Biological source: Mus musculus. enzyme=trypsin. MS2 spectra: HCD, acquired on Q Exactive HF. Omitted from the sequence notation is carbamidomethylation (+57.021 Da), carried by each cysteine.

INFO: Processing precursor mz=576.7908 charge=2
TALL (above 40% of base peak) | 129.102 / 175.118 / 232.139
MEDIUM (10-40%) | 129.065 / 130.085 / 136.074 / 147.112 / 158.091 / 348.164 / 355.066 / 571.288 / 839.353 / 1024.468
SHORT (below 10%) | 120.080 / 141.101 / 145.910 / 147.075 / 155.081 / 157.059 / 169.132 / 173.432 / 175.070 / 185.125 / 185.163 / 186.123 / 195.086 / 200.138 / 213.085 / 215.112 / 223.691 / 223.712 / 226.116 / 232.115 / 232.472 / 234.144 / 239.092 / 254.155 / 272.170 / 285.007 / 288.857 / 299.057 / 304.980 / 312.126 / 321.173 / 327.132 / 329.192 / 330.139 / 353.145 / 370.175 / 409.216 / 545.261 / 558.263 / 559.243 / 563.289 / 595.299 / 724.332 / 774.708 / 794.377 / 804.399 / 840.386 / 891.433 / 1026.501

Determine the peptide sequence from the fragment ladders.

The precursor m/z of 576.7908 at charge 2+ translates to a neutral mass of 1151.567 Da.

y fragments, read from the C-terminus, starting with one water and one proton (19.018):
y1 175.118: +156.100 = R
y3 409.216: +234.098 = a gap, perhaps A + Y, or F + S, or H + P
y4 595.299: +186.083 = W
y5 724.332: +129.033 = E
y6 839.353: +115.021 = D
y8 1024.468: +185.115 = a gap, perhaps G + K
End of the y ladder to MH+: 128.11 = K

b series, N-terminal residue first, counted from a proton (1.007):
b2 186.123: +185.116 = a gap, perhaps G + K
b? 891.433: +705.310 = a gap of unknown composition
Delta (MH+ - H2O - last b): 243.13 = a gap, perhaps D + K, or R + S

The complement of y 1024.468 lies 57.01 from b 186.123: G
The complement of y 839.353 lies 128.11 from b 186.123: K
The complement of y 409.216 lies 147.07 from b 891.433: F
The complement of y 175.118 lies 87.03 from b 891.433: S

Spectrum assigned to KGKDEWFSR (calc. 1151.572 Da).

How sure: 99%
Explained peaks: 120.080 is imm(F), 158.091 is y(1)-NH3, 175.118 is y(1), 186.123 is b(2), 409.216 is y(3), 559.243 is int(KDEW), 595.299 is y(4), 724.332 is y(5), 839.353 is y(6), 891.433 is b(7), 1024.468 is y(8)